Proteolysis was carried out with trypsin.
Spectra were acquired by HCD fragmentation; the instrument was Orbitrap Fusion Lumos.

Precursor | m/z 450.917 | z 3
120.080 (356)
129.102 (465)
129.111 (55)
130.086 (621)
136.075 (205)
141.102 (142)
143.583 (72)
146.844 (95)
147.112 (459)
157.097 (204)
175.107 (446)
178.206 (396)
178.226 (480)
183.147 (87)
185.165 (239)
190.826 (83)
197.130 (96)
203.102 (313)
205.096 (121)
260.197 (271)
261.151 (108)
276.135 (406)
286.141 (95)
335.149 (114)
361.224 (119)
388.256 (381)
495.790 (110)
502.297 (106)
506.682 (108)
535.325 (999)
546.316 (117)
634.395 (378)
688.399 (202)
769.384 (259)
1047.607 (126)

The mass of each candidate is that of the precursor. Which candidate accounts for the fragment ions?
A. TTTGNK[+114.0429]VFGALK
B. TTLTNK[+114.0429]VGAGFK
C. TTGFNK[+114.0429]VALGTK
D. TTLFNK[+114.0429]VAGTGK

TTTGNK[+114.0429]VFGALK, labeled A.

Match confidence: 0.99
Ion assignments: 147.112 is y1 | 260.197 is y2 | 388.256 is y4 | 535.325 is y5 | 634.395 is y6 | 495.790 is y8++ | 203.102 is b2 | 129.102 is y1-H2O | 130.086 is y1-NH3 | 286.141 is b3-H2O | 175.107 is a2 | 205.096 is internal FG | 276.135 is internal FGA | 120.080 is imm. F